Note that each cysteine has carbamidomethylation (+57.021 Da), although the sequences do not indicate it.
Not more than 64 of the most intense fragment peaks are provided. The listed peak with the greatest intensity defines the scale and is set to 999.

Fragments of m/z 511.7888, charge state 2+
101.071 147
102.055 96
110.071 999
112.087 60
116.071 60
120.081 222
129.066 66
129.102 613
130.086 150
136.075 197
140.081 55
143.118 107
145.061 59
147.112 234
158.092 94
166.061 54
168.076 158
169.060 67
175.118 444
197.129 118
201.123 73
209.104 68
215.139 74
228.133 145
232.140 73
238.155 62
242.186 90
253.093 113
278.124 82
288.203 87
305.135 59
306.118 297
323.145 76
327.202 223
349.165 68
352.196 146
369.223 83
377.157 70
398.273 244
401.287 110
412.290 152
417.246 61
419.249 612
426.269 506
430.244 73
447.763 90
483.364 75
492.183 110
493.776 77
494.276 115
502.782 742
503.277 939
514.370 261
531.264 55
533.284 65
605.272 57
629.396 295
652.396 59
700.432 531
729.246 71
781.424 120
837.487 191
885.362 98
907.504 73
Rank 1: QGHADIILR (firm)
Modified residues: none
Elemental formula: C44H75N15O13
Monoisotopic mass: 1021.5669 Da
Mass error: -3.7 ppm
Explained intensity: 56%
Cleavages seen: 8 of 8
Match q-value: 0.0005
Protein match: Mitochondrial glycoprotein (AXG93_3040s1180, A0A176VZR4)
Observed mass: 1021.563 Da
Assigned peaks: 110.071 (H immonium) | 503.277 (precursor-NH3 2+) | 502.782 (precursor-H2O 2+) | 419.249 (y7 2+) | 700.432 (y6) | 175.118 (y1) | 306.118 (b3-NH3) | 629.396 (y5) | 514.370 (y4) | 837.487 (y7) | 168.076 (b2-H2O) | 101.071 (a1) | 492.183 (b5-NH3) | 401.287 (y3) | 158.092 (a2) | 447.763 (y8 2+) | 288.203 (y2) | 323.145 (b3) | 377.157 (b4-NH3) | 209.104 (internal-HA) | 169.060 (b2-NH3) | 112.087 (R-NH3 immonium) | 305.135 (b3-H2O)

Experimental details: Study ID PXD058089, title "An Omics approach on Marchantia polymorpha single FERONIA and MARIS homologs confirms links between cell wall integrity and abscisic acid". Source species: Marchantia polymorpha. Experimental condition: run type: fraction series; material: thallus with rhizoids; pooled conditions: Tak-1, Tak-2, Mpfer-1, Mpmri-1; extract: strong cation exchange fractionation; fraction: SCX fraction 8. The enzyme used for digestion was trypsin. MS2 spectra: HCD, acquired on Q Exactive Plus.